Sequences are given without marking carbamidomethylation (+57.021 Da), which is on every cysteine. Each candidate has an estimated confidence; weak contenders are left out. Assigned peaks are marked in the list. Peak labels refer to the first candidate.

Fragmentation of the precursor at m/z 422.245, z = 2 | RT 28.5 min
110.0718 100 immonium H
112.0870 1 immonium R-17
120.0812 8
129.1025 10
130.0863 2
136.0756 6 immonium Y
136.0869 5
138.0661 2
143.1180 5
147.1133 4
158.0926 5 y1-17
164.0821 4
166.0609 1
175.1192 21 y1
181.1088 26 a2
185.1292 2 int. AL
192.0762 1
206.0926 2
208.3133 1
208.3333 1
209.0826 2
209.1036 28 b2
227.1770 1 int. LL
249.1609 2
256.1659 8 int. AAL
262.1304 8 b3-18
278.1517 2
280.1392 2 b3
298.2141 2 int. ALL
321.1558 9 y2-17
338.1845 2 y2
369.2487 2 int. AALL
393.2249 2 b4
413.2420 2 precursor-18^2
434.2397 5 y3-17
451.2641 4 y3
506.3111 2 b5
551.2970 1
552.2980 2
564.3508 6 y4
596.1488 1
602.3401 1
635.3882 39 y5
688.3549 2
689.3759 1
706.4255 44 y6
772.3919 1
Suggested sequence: HAALLYR
Chance of being right: 99%
Formula: C39H62N12O9; Calculated mass: 842.4763 Da; Protein: Peroxisomal acyl-coenzyme A oxidase 3 (ACOX3, O15254); Observed mass: 842.475 Da; Stretches of unproven order: none

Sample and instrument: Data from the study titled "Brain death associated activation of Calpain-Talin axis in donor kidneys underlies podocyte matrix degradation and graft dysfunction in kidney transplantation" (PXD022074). The material is from Homo sapiens. The protease here was trypsin. Analysis was carried out on Q Exactive HF.